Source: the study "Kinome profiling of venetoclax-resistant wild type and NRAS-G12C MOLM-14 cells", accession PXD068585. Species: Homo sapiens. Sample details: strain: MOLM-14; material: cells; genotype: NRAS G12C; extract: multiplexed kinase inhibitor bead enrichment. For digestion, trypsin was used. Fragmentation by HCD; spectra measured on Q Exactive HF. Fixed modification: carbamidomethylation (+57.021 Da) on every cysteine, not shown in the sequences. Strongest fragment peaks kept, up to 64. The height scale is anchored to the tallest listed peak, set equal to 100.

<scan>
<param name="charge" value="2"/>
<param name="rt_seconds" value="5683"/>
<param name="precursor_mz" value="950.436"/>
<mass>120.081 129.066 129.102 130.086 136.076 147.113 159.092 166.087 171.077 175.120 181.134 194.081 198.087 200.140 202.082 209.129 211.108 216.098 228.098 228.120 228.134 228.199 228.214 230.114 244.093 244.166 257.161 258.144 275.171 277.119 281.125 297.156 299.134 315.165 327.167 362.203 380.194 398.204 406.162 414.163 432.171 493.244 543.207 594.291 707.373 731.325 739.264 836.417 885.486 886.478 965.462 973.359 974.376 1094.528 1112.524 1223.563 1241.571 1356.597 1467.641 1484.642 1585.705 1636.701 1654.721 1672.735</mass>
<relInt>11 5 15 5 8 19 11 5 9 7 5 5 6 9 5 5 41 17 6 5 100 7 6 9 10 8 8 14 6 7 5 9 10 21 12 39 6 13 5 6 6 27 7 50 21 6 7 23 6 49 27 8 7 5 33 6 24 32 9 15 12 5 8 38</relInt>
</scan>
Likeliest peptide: VQSTQDEFEELTMSQK - very strong
Elemental formula: C79H126N20O32S
Intensity explained: 73%
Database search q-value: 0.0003
From protein: Deoxycytidine kinase (DCK, P27707)
Location: 61-76
Protein's organism: Homo sapiens
Peptide ends: one end was not made by the enzyme
Ions assigned: 147.113 y1 | 275.171 y2 | 362.203 y3 | 493.244 y4 | 594.291 y5 | 707.373 y6 | 836.417 y7 | 965.462 y8 | 1112.524 y9 | 1241.571 y10 | 1356.597 y11 | 1585.705 y13 | 1672.735 y14 | 228.134 b2 | 315.165 b3 | 129.102 y1-H2O | 130.086 y1-NH3 | 257.161 y2-H2O | 258.144 y2-NH3 | 1223.563 y10-H2O | 1467.641 y12-NH3 | 1654.721 y14-H2O | 211.108 b2-NH3 | 297.156 b3-H2O | 398.204 b4-H2O | 200.140 a2 | 198.087 internal-QS-H2O | 216.098 internal-QS | 230.114 internal-TQ | 244.093 internal-QD | 277.119 internal-EF | 406.162 internal-EFE | 432.171 internal-STQD | 120.081 Imm-F